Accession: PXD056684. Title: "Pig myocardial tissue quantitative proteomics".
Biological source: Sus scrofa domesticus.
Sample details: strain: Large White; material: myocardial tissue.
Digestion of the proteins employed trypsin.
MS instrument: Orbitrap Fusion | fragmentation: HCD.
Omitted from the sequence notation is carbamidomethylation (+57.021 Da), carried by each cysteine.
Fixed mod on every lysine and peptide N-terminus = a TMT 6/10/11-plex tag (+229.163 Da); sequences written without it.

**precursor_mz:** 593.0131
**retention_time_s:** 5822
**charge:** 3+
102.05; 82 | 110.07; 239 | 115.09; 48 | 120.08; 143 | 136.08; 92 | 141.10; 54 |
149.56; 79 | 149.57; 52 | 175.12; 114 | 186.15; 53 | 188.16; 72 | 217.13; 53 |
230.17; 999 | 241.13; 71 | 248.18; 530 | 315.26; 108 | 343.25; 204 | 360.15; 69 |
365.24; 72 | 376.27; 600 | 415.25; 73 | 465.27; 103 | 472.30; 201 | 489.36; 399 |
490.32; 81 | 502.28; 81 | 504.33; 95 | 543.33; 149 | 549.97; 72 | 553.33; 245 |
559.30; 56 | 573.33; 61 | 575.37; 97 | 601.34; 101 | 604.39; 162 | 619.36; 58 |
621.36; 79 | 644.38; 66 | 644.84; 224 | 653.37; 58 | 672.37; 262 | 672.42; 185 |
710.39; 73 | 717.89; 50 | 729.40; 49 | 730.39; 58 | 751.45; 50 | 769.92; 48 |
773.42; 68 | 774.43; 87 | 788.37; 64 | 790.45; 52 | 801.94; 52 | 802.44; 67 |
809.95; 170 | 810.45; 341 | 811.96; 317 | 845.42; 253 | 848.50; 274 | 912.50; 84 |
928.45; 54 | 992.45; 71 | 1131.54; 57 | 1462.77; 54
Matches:
1) LEAQ(+0.98)TRPFDLK (confident)
Chemical formula: C75[13C]8H135N17[15N]2O23; Theoretical neutral mass: 1776.0187 Da; Matched intensity: 51%; Measured neutral mass: 1776.017 Da; Residues the ladder does not order: none
What each peak is:
230.17  cleaved tag
376.27  y(1)
489.36  y(2)
848.50  y(5)
672.37  b(4)
553.33  y(7)++
644.84  b(9)++
343.25  b(1)
472.30  b(2)
604.39  y(3)
543.33  b(3)
120.08  immonium F
315.26  a(1)
465.27  b(6)++
912.50  b(6)-NH3
102.05  immonium E
360.15  internal-PFD
773.42  b(5)
644.38  a(4)
653.37  y(9)++
751.45  y(4)
717.89  y(10)++